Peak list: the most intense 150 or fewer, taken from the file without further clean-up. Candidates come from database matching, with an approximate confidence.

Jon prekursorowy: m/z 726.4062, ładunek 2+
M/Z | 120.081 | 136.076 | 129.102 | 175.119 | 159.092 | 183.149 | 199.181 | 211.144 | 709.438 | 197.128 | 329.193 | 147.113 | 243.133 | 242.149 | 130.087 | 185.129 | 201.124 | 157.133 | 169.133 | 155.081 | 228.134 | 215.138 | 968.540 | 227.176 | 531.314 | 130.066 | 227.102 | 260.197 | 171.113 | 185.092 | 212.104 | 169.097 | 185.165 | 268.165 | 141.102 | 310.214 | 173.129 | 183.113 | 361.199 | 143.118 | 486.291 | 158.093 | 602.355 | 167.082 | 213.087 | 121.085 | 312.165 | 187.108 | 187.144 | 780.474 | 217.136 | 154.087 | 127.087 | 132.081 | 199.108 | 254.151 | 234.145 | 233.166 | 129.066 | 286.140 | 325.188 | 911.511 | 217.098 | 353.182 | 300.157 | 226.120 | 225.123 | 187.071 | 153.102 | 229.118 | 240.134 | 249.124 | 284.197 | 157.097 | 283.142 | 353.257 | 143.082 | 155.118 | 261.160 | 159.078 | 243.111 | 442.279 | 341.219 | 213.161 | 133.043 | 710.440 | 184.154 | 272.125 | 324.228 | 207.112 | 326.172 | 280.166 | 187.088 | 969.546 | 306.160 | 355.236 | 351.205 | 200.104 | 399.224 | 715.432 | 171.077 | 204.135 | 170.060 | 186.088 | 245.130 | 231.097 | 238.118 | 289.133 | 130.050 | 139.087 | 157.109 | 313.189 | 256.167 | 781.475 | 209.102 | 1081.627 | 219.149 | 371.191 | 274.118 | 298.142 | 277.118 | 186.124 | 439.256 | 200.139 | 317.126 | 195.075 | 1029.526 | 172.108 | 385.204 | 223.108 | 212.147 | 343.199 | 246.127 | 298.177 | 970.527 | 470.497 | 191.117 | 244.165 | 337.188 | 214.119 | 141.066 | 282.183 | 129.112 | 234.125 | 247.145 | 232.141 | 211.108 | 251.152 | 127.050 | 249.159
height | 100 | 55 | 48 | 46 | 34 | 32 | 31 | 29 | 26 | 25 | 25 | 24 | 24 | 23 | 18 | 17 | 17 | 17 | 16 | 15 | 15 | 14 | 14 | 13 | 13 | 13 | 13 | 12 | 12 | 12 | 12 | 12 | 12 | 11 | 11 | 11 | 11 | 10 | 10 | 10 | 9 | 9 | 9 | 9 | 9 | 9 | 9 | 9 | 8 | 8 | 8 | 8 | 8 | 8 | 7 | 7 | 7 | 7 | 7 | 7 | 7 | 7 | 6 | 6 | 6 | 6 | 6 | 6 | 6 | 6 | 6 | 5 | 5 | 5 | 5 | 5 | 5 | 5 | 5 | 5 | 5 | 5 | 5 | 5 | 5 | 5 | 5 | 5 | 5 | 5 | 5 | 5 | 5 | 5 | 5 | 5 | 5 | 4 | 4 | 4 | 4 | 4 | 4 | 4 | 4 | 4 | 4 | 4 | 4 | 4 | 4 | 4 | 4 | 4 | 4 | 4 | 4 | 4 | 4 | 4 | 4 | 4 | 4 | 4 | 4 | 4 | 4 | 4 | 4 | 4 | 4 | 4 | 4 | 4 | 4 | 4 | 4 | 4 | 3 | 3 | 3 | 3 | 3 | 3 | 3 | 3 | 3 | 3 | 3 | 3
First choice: GALELGMAPGLLPGR (0.99)
Mods: none
Error: +0.8 ppm
Protein: NADH-quinone oxidoreductase (BN381_160007, R4Z371)
Position in protein: 553-567
Precursor neutral mass: 1450.798 Da
Stretches of unproven order: G1-A2, P9-L11
Labelled peaks:
  129.066 b2+
  157.109 y1-H2O+
  158.093 y1-NH3+
  175.119 y1+
  232.141 y2+
  242.149 b3+
  312.165 y3-NH3+
  329.193 y3+
  343.199 a4+
  353.182 b4-H2O+
  371.191 b4+
  442.279 y4+
  709.438 y7+
  710.440 y7+ iso1
  780.474 y8+
  781.475 y8+ iso1
  911.511 y9+
  968.540 y10+
  969.546 y10+ iso1
  1081.627 y11+

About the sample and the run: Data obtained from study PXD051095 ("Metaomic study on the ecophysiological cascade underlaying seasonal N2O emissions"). Conditions of this sample: organism: wastewater treatment plant microbial community; extract: total protein, tryptic peptides. The proteins had been digested by trypsin. Precursors were fragmented using HCD; instrument: Q Exactive Plus.